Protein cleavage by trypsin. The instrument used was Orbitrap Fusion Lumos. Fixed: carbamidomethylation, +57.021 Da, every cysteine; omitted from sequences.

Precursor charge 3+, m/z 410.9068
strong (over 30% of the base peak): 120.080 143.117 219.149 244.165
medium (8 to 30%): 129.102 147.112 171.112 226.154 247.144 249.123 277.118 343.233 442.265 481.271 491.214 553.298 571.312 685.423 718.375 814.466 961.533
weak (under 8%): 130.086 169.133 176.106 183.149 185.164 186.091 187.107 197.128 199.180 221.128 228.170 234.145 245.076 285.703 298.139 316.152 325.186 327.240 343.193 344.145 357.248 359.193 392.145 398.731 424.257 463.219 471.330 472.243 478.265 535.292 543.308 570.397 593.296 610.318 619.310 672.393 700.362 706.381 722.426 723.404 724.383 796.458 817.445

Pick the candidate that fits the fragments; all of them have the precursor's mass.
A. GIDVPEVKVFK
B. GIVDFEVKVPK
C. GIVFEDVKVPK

Pick C, GIVFEDVKVPK.

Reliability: firm
Annotated peaks: 120.080 (imm. F); 129.102 (y1-H2O); 130.086 (y1-NH3); 143.117 (a2); 147.112 (y1); 169.133 (internal-VP-CO); 171.112 (b2); 197.128 (internal-VP); 219.149 (internal-VF-CO); 226.154 (y2-H2O); 228.170 (internal-VK); 244.165 (y2); 245.076 (internal-ED); 247.144 (internal-VF); 249.123 (internal-FE-CO); 277.118 (internal-FE); 285.703 (y5^2); 327.240 (internal-VKV); 343.233 (y3); 344.145 (internal-EDV); 392.145 (internal-FED); 398.731 (y7-H2O^2); 442.265 (internal-DVKV); 471.330 (y4); 472.243 (internal-EDVK); 481.271 (y8^2); 491.214 (internal-VFED); 570.397 (y5); 685.423 (y6); 796.458 (y7-H2O); 814.466 (y7); 961.533 (y8)